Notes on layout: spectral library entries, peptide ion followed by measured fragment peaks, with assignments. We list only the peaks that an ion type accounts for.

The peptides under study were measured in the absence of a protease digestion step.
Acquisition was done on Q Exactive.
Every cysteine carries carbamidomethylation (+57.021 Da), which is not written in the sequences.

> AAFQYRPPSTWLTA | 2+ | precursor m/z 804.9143
159.092 100 imm. W
173.092 9 y2-18
191.103 52 y2
286.176 11 y3-18
290.149 9 b3
418.208 9 b4
551.276 14 b10-18^2+
644.318 12 b11-18^2+
653.321 10 b11^2+
682.356 9 int. PPSTWL
709.376 11 a6
737.374 78 b6
872.453 31 y8
1018.507 13 b9
1028.554 21 y9
1091.565 22 a10
1101.551 32 b10-18
1119.559 82 b10
1191.618 29 y10
1277.645 49 a11
1305.641 77 b11
1319.677 13 y11
1390.730 55 a12
1418.724 38 b12
Conf.: very high

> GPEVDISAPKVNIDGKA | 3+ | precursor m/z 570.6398
155.082 87 b2
169.097 13 int. AP
186.124 44 int. GK
199.108 27 int. PE-28
201.124 91 y2-17
218.150 16 y2
226.155 43 int. PK
227.103 42 int. PE
228.135 17 int. NI
256.130 22 a3
275.171 50 y3
284.124 100 b3
298.141 20 int. DIS-18
316.151 8 int. DIS
325.224 13 int. PKV
326.135 15 int. EVD-18
344.146 13 int. EVD
355.198 14 a4
383.193 8 b4
390.199 16 y4
441.198 7 int. PEVD
471.276 43 y9^2+
498.221 13 b5
550.310 19 y11^2+
552.352 33 int. PKVNI
598.337 14 y12-17^2+
606.852 14 y12^2+
617.324 24 y6
664.366 30 y13^2+
667.380 41 int. PKVNID
713.898 8 y14^2+
716.395 14 y7
778.422 23 y15^2+
941.547 71 y9
1012.581 16 y10
1099.611 40 y11
Conf.: very high

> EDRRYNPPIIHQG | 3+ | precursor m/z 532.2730
183.149 8 int. PI-28
186.088 46 y2-18
204.098 19 y2
211.144 4 int. PI
251.151 4 int. IH
266.125 10 int. HQ
341.157 12 y3
409.183 5 b6-17^2+
417.696 13 b6^2+
457.710 6 b7-17^2+
466.223 10 b7^2+
514.750 25 b8^2+
526.600 38 parent-17^3+
562.286 7 b9-18^2+
571.292 94 b9^2+
627.834 100 b10^2+
647.352 6 y6-17
664.372 5 y6
687.360 5 b11-18^2+
696.363 47 b11^2+
817.360 18 b6-17
834.387 4 b6
1124.553 5 b9-17
1141.578 5 b9
1237.641 7 b10-17
1254.662 6 b10
Conf.: very high

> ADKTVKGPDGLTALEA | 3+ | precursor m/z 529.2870
155.082 17 int. GP
173.092 8 int. TA
187.072 6 b2
201.087 100 y2-18
201.123 7 int. TV
215.139 8 int. LT
219.098 10 y2
243.134 13 int. LE
270.109 12 int. GPD
297.156 6 b3-18
315.166 11 b3
398.204 11 b4-18
416.215 13 b4
497.273 15 b5-18
515.284 25 b5
541.797 8 b11^2+
583.314 25 b12-18^2+
592.321 13 b12^2+
618.834 25 b13-18^2+
627.839 36 b13^2+
643.377 11 b6
691.881 21 y14-17^2+
740.393 22 b15-17^2+
1082.586 12 b11
1254.670 17 b13
Conf.: very high

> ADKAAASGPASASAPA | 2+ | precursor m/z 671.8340
169.097 2 y2-18
187.108 100 y2
258.145 5 y3
313.150 2 int. ASGP
386.203 5 b4
455.225 2 b11-18^2+
457.241 7 b5
485.235 1 y6-18
528.278 6 b6
597.300 3 b7-18
615.309 5 b7
840.419 5 b10
927.450 2 b11
970.493 5 a12
998.492 5 b12
1067.515 4 b13-18
1085.524 6 b13
1128.566 3 a14
1138.553 11 b14-18
1156.560 17 b14
Conf.: very high

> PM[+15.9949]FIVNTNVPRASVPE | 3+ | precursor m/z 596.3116
181.097 7 b2-64
187.108 1 int. SV
216.098 2 int. NT
227.102 9 y2-18
245.096 30 b2
245.113 100 y2
328.164 6 b3-64
392.164 24 b3
412.230 4 int. PRAS
477.254 11 a4
505.249 16 b4
511.299 8 int. PRASV
576.323 2 a5
604.317 10 b5
690.369 2 a6
713.369 6 b13-18^2+
718.360 5 b6
722.378 9 b13^2+
755.405 32 y7
968.516 5 y9
Conf.: very high